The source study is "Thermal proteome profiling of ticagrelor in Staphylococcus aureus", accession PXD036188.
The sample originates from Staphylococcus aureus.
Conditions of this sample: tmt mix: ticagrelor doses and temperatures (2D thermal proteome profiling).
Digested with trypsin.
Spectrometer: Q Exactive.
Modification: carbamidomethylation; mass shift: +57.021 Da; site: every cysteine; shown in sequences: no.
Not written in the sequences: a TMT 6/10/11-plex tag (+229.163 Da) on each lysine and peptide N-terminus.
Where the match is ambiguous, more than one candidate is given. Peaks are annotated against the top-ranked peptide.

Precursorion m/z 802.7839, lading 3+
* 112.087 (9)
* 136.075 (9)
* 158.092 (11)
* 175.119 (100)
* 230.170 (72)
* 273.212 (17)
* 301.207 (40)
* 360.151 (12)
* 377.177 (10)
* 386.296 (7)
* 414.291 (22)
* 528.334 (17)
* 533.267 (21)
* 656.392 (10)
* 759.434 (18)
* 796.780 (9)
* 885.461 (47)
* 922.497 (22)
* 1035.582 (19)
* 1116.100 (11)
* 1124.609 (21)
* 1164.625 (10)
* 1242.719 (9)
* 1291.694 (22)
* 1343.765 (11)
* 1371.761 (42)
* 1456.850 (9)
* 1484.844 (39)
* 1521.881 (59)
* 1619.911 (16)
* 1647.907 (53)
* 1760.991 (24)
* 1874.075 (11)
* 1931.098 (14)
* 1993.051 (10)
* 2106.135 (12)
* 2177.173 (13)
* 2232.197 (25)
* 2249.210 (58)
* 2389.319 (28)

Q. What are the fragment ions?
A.
  175.12 y1
  377.18 y3
  533.27 y5
  759.43 y7
  922.50 y8
  1035.58 y9
  1164.63 y10
  1521.88 y11
  1993.05 y15
  2106.14 y16
  301.21 b1
  414.29 b2
  528.33 b3
  656.39 b4
  885.46 b6
  1242.72 b7
  1371.76 b8
  1484.84 b9
  1647.91 b10
  1760.99 b11
  1874.08 b12
  1931.10 b13
  158.09 y1-17
  360.15 y3-17
  273.21 a1
  386.30 a2
  1343.77 a8
  1456.85 a9
  1619.91 a10
  796.78 prec-18(3+)
  112.09 R-17 immonium
  136.08 Y immonium
  230.17 intact tag

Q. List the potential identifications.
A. ALNQNDKELYILGVSDR
Reliability: high, 99%
Other candidates: none

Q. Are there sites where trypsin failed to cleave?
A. Missed cleavages: 1; C-terminal to K7.